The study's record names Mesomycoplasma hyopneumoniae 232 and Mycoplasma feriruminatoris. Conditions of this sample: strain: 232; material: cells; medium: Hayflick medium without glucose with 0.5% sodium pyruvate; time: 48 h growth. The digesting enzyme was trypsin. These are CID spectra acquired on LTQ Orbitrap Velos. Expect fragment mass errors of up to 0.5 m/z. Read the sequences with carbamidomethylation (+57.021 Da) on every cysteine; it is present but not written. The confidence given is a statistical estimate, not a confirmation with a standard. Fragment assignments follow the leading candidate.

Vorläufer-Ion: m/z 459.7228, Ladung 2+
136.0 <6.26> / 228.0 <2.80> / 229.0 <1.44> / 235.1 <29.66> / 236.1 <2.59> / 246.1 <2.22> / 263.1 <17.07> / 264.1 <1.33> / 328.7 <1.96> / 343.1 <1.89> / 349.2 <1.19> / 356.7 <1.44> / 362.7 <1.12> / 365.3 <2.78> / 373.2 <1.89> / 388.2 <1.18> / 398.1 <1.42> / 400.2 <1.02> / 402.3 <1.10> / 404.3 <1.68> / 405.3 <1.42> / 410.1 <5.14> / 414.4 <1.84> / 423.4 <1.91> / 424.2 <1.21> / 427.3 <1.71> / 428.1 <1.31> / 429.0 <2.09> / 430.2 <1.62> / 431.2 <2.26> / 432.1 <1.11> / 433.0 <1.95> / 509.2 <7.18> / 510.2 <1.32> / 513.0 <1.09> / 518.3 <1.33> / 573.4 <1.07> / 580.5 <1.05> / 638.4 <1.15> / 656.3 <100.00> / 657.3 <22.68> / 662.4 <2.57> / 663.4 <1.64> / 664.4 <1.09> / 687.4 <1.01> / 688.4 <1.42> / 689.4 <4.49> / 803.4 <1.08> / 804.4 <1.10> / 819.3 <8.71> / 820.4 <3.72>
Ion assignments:
136.0	immonium Y
235.1	a2+
263.1	b2+
509.2	y4+
510.2	y4+ isotope
656.3	y5+
657.3	y5+ isotope
819.3	y6+
820.4	y6+ isotope
Match: VYFCTTK (confidence 95%)
PTMs: only the fixed ones
Formula: C42H63N9O12S
Calculated mass: 917.4317 Da
Mass error: -0.7 ppm
Share of listed intensity explained: 73%
Backbone bonds with an ion: 3 of 6
Protein's organism: Mesomycoplasma hyopneumoniae
Order not fixed by the main ion series: C4-K7